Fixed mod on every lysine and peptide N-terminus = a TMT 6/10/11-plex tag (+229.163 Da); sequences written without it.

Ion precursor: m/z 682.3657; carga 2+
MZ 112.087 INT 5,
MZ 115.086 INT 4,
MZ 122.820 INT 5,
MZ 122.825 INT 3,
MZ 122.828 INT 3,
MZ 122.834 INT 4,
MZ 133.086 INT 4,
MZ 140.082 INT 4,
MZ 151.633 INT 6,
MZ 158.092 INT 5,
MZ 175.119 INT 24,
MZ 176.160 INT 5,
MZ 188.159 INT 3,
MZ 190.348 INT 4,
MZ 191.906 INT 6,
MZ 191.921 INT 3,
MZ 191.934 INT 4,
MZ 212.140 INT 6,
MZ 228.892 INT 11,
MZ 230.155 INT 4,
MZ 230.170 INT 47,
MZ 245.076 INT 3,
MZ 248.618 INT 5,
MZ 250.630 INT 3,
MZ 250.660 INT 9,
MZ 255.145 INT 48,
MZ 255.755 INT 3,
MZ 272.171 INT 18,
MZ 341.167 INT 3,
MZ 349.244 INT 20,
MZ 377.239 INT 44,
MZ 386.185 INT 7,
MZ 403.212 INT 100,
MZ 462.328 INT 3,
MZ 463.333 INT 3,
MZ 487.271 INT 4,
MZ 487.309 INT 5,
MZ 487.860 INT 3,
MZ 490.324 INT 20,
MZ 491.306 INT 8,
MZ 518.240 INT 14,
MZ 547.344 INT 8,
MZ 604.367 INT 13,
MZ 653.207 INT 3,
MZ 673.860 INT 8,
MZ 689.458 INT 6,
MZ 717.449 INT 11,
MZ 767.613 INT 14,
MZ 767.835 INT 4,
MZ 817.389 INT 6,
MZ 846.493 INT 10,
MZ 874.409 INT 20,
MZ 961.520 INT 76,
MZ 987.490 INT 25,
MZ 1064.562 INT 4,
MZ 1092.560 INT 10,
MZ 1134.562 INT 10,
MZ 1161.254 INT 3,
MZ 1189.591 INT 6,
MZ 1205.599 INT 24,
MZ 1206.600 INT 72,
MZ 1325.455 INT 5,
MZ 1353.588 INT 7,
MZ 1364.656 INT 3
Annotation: 175.119 y1, 272.171 y2, 403.212 y3, 518.240 y4, 817.389 y7, 874.409 y8, 987.490 y9, 377.239 b1, 490.324 b2, 547.344 b3, 604.367 b4, 717.449 b5, 846.493 b6, 961.520 b7, 1092.560 b8, 158.092 y1-NH3, 255.145 y2-NH3, 386.185 y3-NH3, 349.244 a1, 462.328 a2, 689.458 a5, 1064.562 a8, 245.076 internal ED, 112.087 imm R-NH3, 230.170 cleaved tag
Candidate sequences:
1. FLGGIEDMPR [99%]
Mods: only the fixed ones; Calculated monoisotopic mass: 1362.7169 Da; Cleavages seen: 9 of 9; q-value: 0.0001; Protein: Small ribosomal subunit protein uS2 (rpsB, A0A2A5L7A9); Protein positions: 147-156; Measured neutral mass: 1362.717 Da; Order taken from the database: none

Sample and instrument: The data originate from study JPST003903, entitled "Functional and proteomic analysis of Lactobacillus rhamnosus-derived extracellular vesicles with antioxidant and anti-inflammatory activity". The sample is from Lacticaseibacillus rhamnosus. The sample: strain: BS-Pro-8 (KCTC 15876BP); material: bacterial vesicles (extracellular vesicles and cell-derived vesicles, pooled); method: TMT 6-plex, nano-LC C18, Orbitrap Exploris 480; tmt channels: extracellular vesicles and cell-derived vesicles. Protease: trypsin. Fragmentation type: HCD.